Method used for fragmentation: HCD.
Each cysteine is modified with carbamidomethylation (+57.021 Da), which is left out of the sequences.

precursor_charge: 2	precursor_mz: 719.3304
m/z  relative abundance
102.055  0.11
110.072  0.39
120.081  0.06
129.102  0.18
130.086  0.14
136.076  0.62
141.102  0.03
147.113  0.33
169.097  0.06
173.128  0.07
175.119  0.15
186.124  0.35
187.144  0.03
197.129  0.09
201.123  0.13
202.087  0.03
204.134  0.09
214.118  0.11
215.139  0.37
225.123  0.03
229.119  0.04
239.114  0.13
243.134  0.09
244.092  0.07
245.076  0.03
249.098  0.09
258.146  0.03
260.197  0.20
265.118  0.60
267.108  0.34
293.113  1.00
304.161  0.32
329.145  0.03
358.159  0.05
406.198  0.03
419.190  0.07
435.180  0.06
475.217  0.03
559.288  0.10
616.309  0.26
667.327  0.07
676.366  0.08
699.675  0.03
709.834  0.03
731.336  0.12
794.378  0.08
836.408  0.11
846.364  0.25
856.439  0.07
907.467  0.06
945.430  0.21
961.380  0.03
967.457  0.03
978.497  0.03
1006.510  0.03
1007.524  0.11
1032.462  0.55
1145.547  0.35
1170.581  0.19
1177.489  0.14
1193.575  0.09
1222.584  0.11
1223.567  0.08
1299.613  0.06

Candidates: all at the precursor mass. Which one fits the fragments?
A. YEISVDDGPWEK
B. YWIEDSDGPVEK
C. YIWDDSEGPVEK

A
The b and y ions that match come to 10 for A, 1 for B and 1 for C.

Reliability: very strong
Annotated peaks: y1 = 147.113 | y4 = 559.288 | y5 = 616.309 | y6 = 731.336 | y7 = 846.364 | y8 = 945.430 | y9 = 1032.462 | y10 = 1145.547 | b2 = 293.113 | b3 = 406.198 | y1-H2O = 129.102 | y1-NH3 = 130.086 | y2-H2O = 258.146 | b4-H2O = 475.217 | a2 = 265.118 | int(IS-CO) = 173.128 | int(IS) = 201.123 | int(EI-CO) = 215.139 | int(EI-H2O) = 225.123 | int(EI) = 243.134 | immonium E = 102.055 | immonium Y = 136.076